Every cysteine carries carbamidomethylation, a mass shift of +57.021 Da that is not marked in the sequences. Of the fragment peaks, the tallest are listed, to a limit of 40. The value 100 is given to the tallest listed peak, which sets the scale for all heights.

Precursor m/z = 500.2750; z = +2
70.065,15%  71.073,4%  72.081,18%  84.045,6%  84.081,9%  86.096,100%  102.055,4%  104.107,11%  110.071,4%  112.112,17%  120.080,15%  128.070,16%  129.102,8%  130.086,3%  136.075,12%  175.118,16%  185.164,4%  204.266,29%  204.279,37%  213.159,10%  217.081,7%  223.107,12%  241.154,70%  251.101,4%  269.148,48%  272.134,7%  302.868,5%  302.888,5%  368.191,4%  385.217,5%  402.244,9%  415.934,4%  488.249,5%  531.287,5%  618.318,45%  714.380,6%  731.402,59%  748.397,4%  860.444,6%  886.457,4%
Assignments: immonium L/I (86.096), a2 (241.154), y6 (731.402), b2 (269.148), y5 (618.318), a1 (112.112), y1 (175.118), y3 (402.244), y2-NH3 (272.134), SE internal (217.081), immonium E-H2O (84.045), y7 (860.444), y6-NH3 (714.380), y4 (531.287), y3-NH3 (385.217), immonium E (102.055)
Rank 1: [Delta:H(2)C(2)]-IEISELNR, 0.85 or something else, 0.15
Modifications: an acetaldehyde adduct on the N-terminus | Precursor error: -4.2 ppm | Cleavages seen: 6 of 7 | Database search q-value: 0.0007 | Measured neutral mass: 998.535 Da | Residues the ladder does not order: L6-N7

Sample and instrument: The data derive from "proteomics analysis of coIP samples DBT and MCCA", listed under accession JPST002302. In terms of species, the sample is from Mus musculus. The peptides result from digestion with trypsin. Tandem mass spectra were obtained on Q Exactive by means of HCD fragmentation.